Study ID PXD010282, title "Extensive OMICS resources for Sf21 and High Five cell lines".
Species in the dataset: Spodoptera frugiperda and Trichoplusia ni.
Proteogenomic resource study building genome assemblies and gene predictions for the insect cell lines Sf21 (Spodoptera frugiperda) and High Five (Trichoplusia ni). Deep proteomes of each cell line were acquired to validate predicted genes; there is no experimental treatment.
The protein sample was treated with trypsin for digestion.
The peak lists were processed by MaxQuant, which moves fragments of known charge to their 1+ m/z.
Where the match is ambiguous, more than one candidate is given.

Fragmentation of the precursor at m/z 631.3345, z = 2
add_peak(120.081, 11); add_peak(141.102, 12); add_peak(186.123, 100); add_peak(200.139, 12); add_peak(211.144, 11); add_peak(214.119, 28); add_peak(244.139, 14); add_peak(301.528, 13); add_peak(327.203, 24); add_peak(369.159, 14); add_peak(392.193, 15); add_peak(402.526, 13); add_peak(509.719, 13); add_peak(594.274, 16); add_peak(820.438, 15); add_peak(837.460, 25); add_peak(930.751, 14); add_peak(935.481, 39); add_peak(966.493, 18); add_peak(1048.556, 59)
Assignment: NVLDLLMANMK
Match probability: 99%
Elemental formula: C54H96N14O16S2
Precursor error: -2.0 ppm
Neutral mass: 1260.654 Da
Residues the ladder does not order: N1-V2, M7-A8, N9-K11
Annotated peaks:
* 186.123 = a2
* 1048.556 = y9
* 935.481 = y8
* 214.119 = b2
* 327.203 = b3
* 966.493 = b9-H2O
* 594.274 = y5
* 820.438 = y7
* 392.193 = y3